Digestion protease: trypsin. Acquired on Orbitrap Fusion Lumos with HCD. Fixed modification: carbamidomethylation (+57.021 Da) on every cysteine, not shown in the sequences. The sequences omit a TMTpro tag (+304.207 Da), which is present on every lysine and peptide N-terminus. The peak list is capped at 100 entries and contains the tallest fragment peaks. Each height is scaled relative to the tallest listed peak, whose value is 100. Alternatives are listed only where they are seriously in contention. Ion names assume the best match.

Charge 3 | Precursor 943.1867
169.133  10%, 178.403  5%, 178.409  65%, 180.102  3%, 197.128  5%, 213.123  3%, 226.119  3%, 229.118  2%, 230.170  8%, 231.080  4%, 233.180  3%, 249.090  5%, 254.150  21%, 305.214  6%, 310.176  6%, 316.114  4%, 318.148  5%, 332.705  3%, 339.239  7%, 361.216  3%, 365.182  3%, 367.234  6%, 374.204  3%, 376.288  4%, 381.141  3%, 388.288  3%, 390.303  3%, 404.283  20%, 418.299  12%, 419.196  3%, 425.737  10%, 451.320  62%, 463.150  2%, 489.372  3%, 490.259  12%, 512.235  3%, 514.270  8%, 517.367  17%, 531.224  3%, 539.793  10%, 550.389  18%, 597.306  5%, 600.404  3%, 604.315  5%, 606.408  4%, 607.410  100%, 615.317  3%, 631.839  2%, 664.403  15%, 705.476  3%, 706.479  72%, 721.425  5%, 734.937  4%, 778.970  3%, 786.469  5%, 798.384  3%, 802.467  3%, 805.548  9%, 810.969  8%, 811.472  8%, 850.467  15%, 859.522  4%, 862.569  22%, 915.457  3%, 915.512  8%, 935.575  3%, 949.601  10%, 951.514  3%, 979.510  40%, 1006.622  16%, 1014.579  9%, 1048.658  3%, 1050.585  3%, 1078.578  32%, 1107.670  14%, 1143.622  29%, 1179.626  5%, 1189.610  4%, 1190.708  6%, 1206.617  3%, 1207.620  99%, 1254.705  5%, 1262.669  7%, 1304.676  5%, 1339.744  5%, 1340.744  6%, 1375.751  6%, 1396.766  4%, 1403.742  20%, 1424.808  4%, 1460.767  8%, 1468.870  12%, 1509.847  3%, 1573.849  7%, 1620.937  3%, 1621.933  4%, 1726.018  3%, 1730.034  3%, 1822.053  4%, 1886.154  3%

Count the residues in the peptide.
Peptide length = 22 residues.

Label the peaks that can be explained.
451.320: y1; 550.389: y2; 607.410: y3; 706.479: y4; 805.548: y5; 862.569: y6; 949.601: y7; 1006.622: y8; 1107.670: y9; 1254.705: y10; 1424.808: y12; 1620.937: y14; 810.969: y14++; 404.283: b1; 517.367: b2; 664.403: b3; 721.425: b4; 850.467: b5; 979.510: b6; 1078.578: b7; 1207.620: b8; 1304.676: b9; 1403.742: b10; 1460.767: b11; 1573.849: b12; 1190.708: y10-CH4SO; 778.970: y14-CH4SO++; 600.404: b3-CH4SO; 786.469: b5-CH4SO; 915.512: b6-CH4SO; 1014.579: b7-CH4SO; 1143.622: b8-CH4SO; 1189.610: b8-H2O; 1339.744: b10-CH4SO; 1396.766: b11-CH4SO; 1509.847: b12-CH4SO; 376.288: a1; 489.372: a2; 951.514: a6; 1050.585: a7; 1179.626: a8; 1375.751: a10; 169.133: internal PV-CO; 197.128: internal PV; 229.118: internal EV; 231.080: internal M[Oxidation]T-H2O; 249.090: internal M[Oxidation]T; 254.150: internal PVG; 316.114: internal GEE; 318.148: internal IM[Oxidation]G; 367.234: internal PVGL; 419.196: internal GLM[Oxidation]T; 463.150: internal M[Oxidation]GEE; 514.270: internal PVGLM[Oxidation]; 615.317: internal PVGLM[Oxidation]T; 305.214: whole tag; 811.472: y14++ iso1; 1340.744: b10-CH4SO iso1; 1621.933: y14 iso1

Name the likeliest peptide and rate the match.
VIM[Oxidation]GEEVEPVGLM[Oxidation]TGSGVVGVK
Probability: 0.99